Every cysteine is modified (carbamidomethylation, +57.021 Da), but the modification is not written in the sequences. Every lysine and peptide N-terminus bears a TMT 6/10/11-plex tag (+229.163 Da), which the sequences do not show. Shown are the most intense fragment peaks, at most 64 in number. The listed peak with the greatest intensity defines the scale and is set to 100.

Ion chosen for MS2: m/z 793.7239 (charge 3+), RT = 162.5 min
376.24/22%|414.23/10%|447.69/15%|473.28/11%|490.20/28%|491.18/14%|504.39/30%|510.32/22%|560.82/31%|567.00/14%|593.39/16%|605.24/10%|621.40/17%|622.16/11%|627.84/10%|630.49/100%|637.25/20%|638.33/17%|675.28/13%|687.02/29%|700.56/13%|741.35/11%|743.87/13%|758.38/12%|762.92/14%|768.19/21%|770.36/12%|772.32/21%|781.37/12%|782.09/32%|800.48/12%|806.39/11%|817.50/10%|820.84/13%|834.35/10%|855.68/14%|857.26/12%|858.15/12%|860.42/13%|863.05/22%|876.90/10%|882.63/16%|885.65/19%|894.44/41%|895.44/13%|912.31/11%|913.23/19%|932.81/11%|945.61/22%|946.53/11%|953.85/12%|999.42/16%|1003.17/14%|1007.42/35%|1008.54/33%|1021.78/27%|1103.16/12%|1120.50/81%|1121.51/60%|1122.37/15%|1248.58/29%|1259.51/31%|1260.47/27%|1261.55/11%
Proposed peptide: DFCLEILPYSGSMM(ox)GGK [0.45]; or DFCLEILPYSGSM(ox)MGGK [0.40]
The fragments leave the site open.
Source protein: Sushi domain-containing protein 2 (SUSD2, Q9UGT4); Organism: Homo sapiens; Precursor neutral mass: 2378.150 Da
Ions assigned for the first candidate:
376.24  y(1)
490.20  y(3)
504.39  b(6)++
560.82  b(7)++
630.49  y(10)++
637.25  y(4)
687.02  y(11)++
762.92  b(11)++
768.19  y(5)
806.39  b(12)++
894.44  b(5)
895.44  b(5) isotope
912.31  y(7)
945.61  b(14)++
999.42  y(8)
1007.42  b(6)
1120.50  b(7)
1121.51  b(7) isotope
1259.51  y(10)
1260.47  y(10) isotope

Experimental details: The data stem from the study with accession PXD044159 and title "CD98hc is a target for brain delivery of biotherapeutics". The sample was prepared from Homo sapiens. Digested with trypsin. Instrument: Orbitrap Fusion, CID. Fragment tolerance: 0.5 m/z.